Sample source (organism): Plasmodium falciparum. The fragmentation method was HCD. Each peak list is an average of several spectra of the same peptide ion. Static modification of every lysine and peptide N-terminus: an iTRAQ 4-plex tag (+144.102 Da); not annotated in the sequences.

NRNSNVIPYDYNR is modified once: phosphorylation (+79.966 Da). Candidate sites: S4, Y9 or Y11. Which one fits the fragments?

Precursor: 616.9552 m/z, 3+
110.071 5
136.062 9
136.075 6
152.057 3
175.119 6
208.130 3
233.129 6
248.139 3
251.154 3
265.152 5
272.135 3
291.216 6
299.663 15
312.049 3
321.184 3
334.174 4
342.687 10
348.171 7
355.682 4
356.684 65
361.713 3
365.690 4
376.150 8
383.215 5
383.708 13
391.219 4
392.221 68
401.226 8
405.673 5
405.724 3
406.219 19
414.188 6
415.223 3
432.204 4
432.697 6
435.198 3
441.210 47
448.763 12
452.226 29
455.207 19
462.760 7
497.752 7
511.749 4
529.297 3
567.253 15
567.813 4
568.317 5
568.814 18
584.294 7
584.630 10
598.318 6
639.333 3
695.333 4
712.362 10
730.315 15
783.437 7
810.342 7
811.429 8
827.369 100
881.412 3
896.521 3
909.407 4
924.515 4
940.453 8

The position is S4, as in NRNS[+79.9663]NVIPYDYNR. The modification must be on S4, not on Y9, to fit b6++ at 455.207, y5 at 730.315 and y6 at 827.369. Fits S4, not Y11: y3 at 452.226, b6++ at 455.207 and y6 at 827.369.

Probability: 99%
Peaks accounted for: 827.369 (y6) | 356.684 (b5-H3PO4++) | 452.226 (y3) | 406.219 (b6-H3PO4++) | 455.207 (b6++) | 567.253 (y4) | 730.315 (y5) | 299.663 (b4-H3PO4++) | 712.362 (b5-H3PO4) | 584.630 (precursor-H3PO4+++ iso1) | 811.429 (b6-H3PO4) | 940.453 (y7) | 376.150 (internal PYD) | 584.294 (precursor-H3PO4+++) | 462.760 (b7-H3PO4++) | 810.342 (b5) | 175.119 (y1) | 598.318 (b4-H3PO4) | 136.075 (imm. Y) | 414.188 (y6++) | 265.152 (b3++) | 405.673 (b5++) | 511.749 (b7++) | 909.407 (b6) | 924.515 (b7-H3PO4) | 208.130 (b2++) | 529.297 (b3) | 881.412 (a6) | 272.135 (y2-NH3) | 435.198 (y3-NH3)